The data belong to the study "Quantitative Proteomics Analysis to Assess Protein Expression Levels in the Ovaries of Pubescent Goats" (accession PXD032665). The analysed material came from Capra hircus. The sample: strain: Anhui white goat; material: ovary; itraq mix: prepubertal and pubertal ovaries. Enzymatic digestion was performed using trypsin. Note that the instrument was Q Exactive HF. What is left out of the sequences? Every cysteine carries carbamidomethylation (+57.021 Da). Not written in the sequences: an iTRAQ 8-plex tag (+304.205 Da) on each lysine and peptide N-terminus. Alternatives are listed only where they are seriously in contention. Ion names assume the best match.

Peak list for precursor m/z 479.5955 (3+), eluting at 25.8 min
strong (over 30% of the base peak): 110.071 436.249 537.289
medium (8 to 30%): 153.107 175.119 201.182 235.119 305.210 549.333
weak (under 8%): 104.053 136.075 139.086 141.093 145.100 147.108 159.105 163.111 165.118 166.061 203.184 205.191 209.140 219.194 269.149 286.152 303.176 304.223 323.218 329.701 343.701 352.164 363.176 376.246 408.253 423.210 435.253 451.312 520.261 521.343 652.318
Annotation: {"y1 +R": 175.119, "y2 +Q": 303.176, "y4 +PH": 537.289, "y4++": 269.149, "y5 +D": 652.318, "b1 +M": 436.249, "b2 +L": 549.333, "b3++ +H": 343.701, "y2-NH3": 286.152, "y3-NH3": 423.210, "y4-NH3": 520.261, "a1": 408.253, "a2": 521.343, "int(PH)": 235.119, "int(PHQ)": 363.176, "immonium M": 104.053, "immonium H": 110.071, "cleaved tag": 305.210}
Best candidate: MLHVDPHQR
Probability correct: 99%
PTMs: only the fixed ones
Molecular formula: C55[13C]7H101N20[15N]O16S
Precursor mass error: -1.0 ppm
Explained intensity: 73%
Backbone bonds with an ion: 7 of 8
Observed mass: 1435.765 Da